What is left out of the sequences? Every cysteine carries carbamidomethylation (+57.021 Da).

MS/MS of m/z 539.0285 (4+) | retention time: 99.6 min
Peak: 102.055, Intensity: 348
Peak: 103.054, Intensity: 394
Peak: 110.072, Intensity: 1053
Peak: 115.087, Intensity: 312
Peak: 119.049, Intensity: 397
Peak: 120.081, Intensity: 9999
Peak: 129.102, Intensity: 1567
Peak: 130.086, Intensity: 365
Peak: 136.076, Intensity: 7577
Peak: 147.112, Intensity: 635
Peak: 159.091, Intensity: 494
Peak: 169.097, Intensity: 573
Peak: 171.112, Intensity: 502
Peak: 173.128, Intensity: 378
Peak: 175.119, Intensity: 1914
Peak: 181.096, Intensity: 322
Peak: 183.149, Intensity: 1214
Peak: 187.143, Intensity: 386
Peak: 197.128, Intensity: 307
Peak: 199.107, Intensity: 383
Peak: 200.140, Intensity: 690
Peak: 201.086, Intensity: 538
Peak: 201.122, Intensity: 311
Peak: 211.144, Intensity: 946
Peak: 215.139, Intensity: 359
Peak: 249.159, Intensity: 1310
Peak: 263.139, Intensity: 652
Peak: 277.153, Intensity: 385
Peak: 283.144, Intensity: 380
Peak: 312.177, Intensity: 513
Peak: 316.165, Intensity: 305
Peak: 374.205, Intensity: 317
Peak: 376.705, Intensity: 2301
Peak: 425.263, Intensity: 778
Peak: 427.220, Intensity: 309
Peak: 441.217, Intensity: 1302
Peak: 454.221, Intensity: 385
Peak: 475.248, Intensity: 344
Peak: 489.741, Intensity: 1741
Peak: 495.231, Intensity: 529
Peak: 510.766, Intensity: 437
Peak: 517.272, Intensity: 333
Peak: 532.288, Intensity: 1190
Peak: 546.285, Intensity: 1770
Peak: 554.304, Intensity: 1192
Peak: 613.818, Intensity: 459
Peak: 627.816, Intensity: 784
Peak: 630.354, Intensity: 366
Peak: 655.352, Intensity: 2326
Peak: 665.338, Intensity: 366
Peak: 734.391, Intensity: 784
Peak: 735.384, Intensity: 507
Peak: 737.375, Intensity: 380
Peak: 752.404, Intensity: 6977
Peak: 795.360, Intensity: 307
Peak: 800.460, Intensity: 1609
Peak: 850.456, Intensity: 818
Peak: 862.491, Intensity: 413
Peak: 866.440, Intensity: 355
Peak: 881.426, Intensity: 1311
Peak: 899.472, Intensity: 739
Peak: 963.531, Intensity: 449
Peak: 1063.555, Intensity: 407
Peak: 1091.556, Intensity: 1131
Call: NKDHPAFAPLYFPTELHR
Confidence in the match: 0.98
PTMs: none
Monoisotopic mass: 2152.0854 Da
Precursor error: -0.2 ppm
Cleavages seen: 11 of 17
From protein: Heme oxygenase 2 (Hmox2, O70252)
Observed mass: 2152.085 Da
Ions assigned:
102.055 imm(E)
110.072 imm(H)
120.081 imm(F)
136.076 imm(Y)
169.097 internal PA
171.112 internal PT-CO
175.119 y(1)
181.096 internal PT-H2O
183.149 internal PL-CO
199.107 internal PT
211.144 internal PL
249.159 internal LY-CO
277.153 internal LY
312.177 y(2)
316.165 internal PAF
374.205 internal PLY
376.705 y(6)++
425.263 y(3)
441.217 b(8)++
489.741 b(9)++
495.231 b(4)
546.285 b(10)++
554.304 y(4)
627.816 b(11)++
655.352 y(5)
734.391 y(6)-H2O
735.384 y(6)-NH3
737.375 y(12)-NH3++
752.404 y(6)
881.426 b(8)
899.472 y(7)
1091.556 b(10)

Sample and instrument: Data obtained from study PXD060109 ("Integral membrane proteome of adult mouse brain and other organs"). Taxon: Mus musculus. Sample details: genotype: wild type; material: intestine; extract: integral membrane fraction (carbonate-extracted); time: adult. Proteolysis: trypsin.